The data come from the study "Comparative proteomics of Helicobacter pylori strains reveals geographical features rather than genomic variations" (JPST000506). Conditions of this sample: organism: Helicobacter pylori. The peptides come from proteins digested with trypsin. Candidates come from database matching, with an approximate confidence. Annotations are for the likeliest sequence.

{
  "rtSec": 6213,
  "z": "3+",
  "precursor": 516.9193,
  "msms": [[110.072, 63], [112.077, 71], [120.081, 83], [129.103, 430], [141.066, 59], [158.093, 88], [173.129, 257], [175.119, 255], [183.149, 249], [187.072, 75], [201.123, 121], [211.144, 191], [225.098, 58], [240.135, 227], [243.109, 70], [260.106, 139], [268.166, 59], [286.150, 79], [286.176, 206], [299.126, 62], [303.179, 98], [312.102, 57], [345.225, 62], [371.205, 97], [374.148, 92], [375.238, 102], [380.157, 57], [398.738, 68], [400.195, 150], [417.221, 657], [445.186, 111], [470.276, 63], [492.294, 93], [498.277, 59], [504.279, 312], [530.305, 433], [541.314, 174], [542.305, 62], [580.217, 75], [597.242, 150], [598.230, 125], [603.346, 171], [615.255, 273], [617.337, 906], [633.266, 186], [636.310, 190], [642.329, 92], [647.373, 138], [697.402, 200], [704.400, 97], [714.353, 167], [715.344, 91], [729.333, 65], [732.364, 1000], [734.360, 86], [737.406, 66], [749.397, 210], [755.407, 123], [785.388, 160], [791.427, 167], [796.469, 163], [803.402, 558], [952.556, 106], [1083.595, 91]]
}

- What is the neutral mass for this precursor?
  The m/z less the proton mass (1.00728), all multiplied by 3, is 1547.736 Da.

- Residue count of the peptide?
  It has 14 residues.

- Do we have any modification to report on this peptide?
  The answer is no.

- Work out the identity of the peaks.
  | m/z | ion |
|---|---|
| 175.119 | y1 +R |
| 303.179 | y2 +Q |
| 417.221 | y3 +N |
| 530.305 | y4 +L |
| 617.337 | y5 +S |
| 732.364 | y6 +D |
| 803.402 | y7 +A |
| 260.106 | b2 +MQ |
| 374.148 | b3 +N |
| 445.186 | b4 +A |
| 633.266 | b6 +TS |
| 158.093 | y1-17 |
| 286.150 | y2-17 |
| 400.195 | y3-17 |
| 714.353 | y6-18 |
| 715.344 | y6-17 |
| 785.388 | y7-18 |
| 615.255 | b6-18 |
| 173.129 | internal SL-28 |
| 187.072 | internal AD |
| 201.123 | internal SL |
| 243.109 | internal QN |

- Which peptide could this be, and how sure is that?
  MQNATSLADSLNQR, secure, 99%
Likely also present: MDKPLGISTVETVR [z=3] - y3 375.238, y4 504.279, y5 603.346, b6 642.329, b7 755.407, y7 791.427